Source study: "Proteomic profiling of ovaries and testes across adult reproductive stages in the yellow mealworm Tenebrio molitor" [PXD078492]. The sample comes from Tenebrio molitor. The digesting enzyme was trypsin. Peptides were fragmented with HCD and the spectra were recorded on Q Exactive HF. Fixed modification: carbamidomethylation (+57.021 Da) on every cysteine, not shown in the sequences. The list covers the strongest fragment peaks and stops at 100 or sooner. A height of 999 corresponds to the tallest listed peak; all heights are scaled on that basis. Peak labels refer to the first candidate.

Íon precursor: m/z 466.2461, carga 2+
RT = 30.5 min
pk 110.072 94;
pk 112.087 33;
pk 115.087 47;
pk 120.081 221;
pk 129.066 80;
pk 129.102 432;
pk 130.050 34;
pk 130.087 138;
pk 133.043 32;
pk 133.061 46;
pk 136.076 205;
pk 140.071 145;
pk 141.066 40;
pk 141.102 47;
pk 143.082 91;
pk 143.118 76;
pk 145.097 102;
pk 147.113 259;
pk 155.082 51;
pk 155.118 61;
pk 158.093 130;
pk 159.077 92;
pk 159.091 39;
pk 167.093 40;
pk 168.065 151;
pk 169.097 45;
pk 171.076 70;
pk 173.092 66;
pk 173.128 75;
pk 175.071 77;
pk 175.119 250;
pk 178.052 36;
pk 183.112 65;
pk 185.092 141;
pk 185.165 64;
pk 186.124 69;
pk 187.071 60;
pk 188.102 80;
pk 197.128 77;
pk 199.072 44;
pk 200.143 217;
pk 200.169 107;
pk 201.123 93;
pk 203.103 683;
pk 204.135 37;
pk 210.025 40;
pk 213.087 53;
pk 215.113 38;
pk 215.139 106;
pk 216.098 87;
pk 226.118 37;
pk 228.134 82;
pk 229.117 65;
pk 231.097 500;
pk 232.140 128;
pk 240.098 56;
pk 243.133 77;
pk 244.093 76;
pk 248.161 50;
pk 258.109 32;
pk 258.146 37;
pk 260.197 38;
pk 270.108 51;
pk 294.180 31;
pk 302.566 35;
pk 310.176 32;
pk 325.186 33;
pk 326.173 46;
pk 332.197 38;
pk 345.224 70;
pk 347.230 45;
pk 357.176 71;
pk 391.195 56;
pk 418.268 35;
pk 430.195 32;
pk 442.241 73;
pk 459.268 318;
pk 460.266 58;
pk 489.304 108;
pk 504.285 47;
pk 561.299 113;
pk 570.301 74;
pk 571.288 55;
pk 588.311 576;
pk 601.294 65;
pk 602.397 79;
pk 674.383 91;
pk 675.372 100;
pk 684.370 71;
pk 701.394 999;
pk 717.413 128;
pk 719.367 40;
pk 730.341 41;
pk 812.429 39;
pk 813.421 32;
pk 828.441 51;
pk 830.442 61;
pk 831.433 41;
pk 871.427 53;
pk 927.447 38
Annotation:
y(1) 175.119
y(2) 232.140
y(3) 345.224
y(4) 459.268
y(5) 588.311
y(6) 701.394
y(7) 830.442
b(2) 231.097
y(1)-NH3 158.093
y(2)-NH3 215.113
y(4)-NH3 442.241
y(5)-H2O 570.301
y(5)-NH3 571.288
y(6)-NH3 684.370
y(7)-H2O 812.429
b(2)-H2O 213.087
b(3)-H2O 326.173
a(2) 203.103
internal-EI-CO 215.139
internal-EN-CO 216.098
internal-NL 228.134
internal-EI 243.133
internal-EN 244.093
internal-IEN 357.176
imm. R-NH3 112.087
Match: TEIENLGR (confidence 0.99)
Backbone bonds with an ion: 7 of 7
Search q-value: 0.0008
Source protein: Paramyosin (GEV33_012666, A0A8J6L7Z8)
Organism: Tenebrio molitor
Precursor neutral mass: 930.478 Da
Order not shown by the fragments: none